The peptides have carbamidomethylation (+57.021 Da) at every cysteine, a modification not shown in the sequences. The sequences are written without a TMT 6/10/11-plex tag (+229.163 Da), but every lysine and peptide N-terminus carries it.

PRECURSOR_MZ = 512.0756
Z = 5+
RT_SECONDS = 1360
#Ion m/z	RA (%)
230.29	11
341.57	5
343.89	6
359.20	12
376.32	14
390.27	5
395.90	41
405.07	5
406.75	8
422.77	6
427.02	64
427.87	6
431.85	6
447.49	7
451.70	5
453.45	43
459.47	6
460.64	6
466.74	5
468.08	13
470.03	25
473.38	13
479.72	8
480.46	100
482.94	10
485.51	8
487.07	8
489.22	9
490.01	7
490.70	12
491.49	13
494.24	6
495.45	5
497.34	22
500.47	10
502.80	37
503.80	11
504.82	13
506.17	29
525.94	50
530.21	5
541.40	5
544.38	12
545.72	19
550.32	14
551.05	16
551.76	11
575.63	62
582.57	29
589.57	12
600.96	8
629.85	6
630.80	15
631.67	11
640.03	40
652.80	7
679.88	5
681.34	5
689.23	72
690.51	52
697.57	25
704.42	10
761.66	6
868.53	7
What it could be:
  EARPETHLDEDEDGKK, 95%
Formula: C100[13C]12H181N26[15N]3O38
Theoretical neutral mass: 2555.3436 Da
Intensity explained: 38%
Cleavages seen: 9 of 15
Source protein: DNA (cytosine-5)-methyltransferase 1 (Dnmt1, P13864)
Species: Mus musculus
Measured neutral mass: 2555.342 Da
Interpreted peaks: 427.02 is b9+++; 575.63 is y6++; 525.94 is b7++; 453.45 is y4++; 395.90 is y3++; 640.03 is b9++; 582.57 is b8++ or y11+++; 697.57 is y8++; 470.03 is b10+++; 376.32 is y1; 359.20 is b1; 704.42 is b10++; 406.75 is b5++

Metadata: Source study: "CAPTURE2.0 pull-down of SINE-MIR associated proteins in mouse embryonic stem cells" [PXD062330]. Species: Mus musculus. CAPTURE2.0 biotin pull-down eluates digested on S-Trap micro columns, TMTsixplex labelled and pooled; nanoLC on ACQUITY BEH C18 column coupled to Orbitrap Eclipse Tribrid, LC-MS/MS. Sample details: strain: embryonic stem cells; material: cells; extract: CAPTURE2.0 biotin pull-down (biotinylated dCas9 with MIR-targeting sgRNAs). Protease: trypsin. Instrument and fragmentation method: Orbitrap Eclipse, CID. MS2 resolution: low (0.5 m/z tolerance).